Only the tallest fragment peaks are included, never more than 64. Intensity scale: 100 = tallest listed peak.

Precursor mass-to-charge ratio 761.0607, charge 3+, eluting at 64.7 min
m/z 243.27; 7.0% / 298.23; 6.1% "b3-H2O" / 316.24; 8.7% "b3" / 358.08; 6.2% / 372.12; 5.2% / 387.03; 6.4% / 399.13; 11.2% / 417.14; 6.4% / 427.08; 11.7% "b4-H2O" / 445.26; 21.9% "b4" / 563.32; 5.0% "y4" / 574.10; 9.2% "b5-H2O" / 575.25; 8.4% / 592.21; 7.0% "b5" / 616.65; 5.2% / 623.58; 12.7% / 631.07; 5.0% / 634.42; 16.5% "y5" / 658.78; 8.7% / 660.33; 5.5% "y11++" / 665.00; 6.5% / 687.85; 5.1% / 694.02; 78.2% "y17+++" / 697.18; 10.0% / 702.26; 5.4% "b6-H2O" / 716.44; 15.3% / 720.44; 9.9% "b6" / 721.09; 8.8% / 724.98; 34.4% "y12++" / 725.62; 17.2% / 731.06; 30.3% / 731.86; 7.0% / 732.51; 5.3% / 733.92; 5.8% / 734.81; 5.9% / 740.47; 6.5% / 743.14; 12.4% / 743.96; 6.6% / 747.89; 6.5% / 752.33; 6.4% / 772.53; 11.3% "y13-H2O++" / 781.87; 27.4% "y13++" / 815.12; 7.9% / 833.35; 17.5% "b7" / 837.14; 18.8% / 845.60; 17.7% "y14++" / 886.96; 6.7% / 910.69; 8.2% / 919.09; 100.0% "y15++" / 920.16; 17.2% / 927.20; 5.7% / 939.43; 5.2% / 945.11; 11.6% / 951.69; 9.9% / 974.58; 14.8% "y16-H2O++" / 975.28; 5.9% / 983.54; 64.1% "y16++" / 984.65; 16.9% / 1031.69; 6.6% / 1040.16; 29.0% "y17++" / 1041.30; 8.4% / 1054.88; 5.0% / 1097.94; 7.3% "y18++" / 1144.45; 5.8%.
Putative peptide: SDLEM(+15.99)QIESLNEELAYLK(+6.02)K(+6.02) (confidence 0.99)
Monoisotopic mass: 2280.1598 Da; Mass error: +0.2 ppm; Bond coverage: 10 of 18; Precursor neutral mass: 2280.160 Da; Stretches of unproven order: S9-L14, Y16-K19

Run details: The sample analysed here came from Mus musculus. Conditions of this sample: treatment: pulsed SILAC heavy lysine diet. The digestion used trypsin. Peptide fragmentation: CID. The fragment scans are low resolution (about ±0.5 m/z).